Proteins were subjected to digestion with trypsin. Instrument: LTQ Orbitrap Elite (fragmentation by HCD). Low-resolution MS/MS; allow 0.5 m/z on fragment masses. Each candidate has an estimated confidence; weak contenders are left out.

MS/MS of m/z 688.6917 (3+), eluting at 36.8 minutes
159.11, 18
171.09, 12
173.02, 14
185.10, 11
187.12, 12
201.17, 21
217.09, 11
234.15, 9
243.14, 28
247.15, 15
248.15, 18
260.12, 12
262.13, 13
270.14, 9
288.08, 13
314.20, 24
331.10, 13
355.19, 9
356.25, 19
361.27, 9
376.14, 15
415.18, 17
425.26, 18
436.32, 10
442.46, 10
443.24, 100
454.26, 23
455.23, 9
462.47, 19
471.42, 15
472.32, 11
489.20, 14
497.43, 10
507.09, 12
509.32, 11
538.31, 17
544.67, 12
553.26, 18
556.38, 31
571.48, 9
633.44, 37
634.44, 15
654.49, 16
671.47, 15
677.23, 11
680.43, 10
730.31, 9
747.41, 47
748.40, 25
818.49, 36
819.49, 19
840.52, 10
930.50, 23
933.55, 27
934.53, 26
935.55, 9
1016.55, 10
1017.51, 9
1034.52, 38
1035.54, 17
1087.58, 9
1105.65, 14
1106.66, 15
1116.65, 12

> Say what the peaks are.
{"159.11": "immonium W", "171.09": "b2", "248.15": "y2", "361.27": "y3", "462.47": "y4", "571.48": "b6", "633.44": "y6", "634.44": "y6 isotope", "747.41": "y7", "748.40": "y7 isotope", "818.49": "y8", "819.49": "y8 isotope", "840.52": "b8-18", "933.55": "y9", "1034.52": "y10", "1035.54": "y10 isotope", "1105.65": "y11"}

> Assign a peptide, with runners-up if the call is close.
LGTTVVTWTATDANGNTITK [confident, 99%]

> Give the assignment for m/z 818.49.
The m/z 818.49 peak is y8, meaning the last 8 residues (ANGNTITK), charge 1+.

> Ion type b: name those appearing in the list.
b2 and b6.

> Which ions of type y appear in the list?
y2, y3, y4, y6, y7, y8, y9, y10 and y11.